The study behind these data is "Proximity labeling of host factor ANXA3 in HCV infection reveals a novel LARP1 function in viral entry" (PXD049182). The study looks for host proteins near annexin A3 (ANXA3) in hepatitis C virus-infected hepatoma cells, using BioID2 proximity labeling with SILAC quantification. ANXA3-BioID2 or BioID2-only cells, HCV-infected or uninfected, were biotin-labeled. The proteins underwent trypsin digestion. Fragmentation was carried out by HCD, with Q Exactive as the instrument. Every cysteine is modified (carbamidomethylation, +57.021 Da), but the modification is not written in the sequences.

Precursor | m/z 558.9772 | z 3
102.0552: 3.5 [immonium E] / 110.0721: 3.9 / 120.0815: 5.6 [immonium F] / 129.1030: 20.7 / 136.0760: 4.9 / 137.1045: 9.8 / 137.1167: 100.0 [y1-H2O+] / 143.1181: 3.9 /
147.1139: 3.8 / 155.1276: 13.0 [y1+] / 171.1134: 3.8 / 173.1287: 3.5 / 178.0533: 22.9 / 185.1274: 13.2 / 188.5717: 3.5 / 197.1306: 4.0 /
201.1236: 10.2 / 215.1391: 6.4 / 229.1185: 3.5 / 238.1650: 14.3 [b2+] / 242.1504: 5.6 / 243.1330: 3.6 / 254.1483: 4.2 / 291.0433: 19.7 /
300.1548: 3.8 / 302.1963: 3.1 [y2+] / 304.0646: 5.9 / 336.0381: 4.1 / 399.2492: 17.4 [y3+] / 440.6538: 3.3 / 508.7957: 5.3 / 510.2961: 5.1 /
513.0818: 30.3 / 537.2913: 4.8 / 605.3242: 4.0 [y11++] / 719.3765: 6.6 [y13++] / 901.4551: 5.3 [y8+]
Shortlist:
  TK[Label:13C(6)15N(2)]VEATK[Label:13C(6)15N(2)]NETSAPFK[Label:13C(6)15N(2)] (0.90)
Elemental formula: C54[13C]18H119N13[15N]6O25
Calculated monoisotopic mass: 1673.9050 Da
Precursor error: +2.8 ppm
Bonds covered: 6 of 14
Measured neutral mass: 1673.910 Da